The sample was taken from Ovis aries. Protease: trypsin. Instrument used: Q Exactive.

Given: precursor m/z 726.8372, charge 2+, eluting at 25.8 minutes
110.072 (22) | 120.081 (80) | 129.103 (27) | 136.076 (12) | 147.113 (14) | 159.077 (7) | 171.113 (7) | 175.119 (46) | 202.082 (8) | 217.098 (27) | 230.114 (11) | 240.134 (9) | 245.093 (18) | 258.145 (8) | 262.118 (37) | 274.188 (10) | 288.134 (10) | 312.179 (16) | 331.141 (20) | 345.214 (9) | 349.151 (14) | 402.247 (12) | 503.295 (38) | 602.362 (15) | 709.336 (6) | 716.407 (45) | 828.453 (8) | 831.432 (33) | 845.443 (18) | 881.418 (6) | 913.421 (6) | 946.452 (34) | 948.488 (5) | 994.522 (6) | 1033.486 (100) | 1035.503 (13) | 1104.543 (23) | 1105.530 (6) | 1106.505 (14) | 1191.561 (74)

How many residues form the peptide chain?
Residue count: 13.

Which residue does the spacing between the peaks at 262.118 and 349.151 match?
Here the gap is 87.033, a match for serine (S) with its residue mass of 87.032.

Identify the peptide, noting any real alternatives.
1. FNSASDDNVTQVR | 0.99

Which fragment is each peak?
y9 at 1033.486 | imm F at 120.081 | y11 at 1191.561 | y1 at 175.119 | y6 at 716.407 | y4 at 503.295 | b2 at 262.118 | y8 at 946.452 | y7 at 831.432 | b3-H2O at 331.141 | b2-NH3 at 245.093 | y5 at 602.362 | b3 at 349.151 | y3 at 402.247 | int(TQ) at 230.114 | y2 at 274.188 | int(NS) at 202.082 | int(SA) at 159.077

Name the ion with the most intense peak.
m/z 1033.486 is y9: the last 9 residues (SDDNVTQVR), charge 1+.

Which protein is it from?
Catalase (CAT, A0AC11BJQ6), residues 432 to 444.

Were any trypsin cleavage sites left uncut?
Zero missed sites.